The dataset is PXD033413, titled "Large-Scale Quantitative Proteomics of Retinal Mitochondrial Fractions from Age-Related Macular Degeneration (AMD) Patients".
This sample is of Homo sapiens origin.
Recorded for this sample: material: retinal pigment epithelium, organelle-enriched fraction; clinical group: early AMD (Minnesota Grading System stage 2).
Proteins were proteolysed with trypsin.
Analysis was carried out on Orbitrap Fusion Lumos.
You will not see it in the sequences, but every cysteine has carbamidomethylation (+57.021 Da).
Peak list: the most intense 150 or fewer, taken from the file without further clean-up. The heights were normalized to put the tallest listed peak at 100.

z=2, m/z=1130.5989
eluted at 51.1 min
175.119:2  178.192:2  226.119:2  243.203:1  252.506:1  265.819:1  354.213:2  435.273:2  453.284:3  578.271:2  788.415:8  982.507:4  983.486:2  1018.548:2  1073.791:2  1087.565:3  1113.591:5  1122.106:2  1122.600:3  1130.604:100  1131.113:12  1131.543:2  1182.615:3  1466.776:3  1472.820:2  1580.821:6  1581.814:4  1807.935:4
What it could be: {"PQKVNINGGAVSLGHPIGMSGAR": "90%"}
Mods: none | Matched intensity: 88% | Bonds covered: 10 of 22 | Source protein: Acetyl-CoA acetyltransferase, mitochondrial (ACAT1, P24752) | Residues: 371-393 | Specificity: one end was not made by the enzyme
Peak labels: 1130.604: precursor++; 1131.113: precursor++ isotope; 788.415: y8; 1580.821: y17; 1807.935: y19; 1581.814: y17 isotope; 982.507: y10; 1466.776: y16; 1122.600: precursor-NH3++ isotope; 1182.615: y12; 453.284: b4; 578.271: y6; 354.213: b3; 175.119: y1; 1122.106: precursor-NH3++; 1472.820: b15; 226.119: b2; 435.273: b4-H2O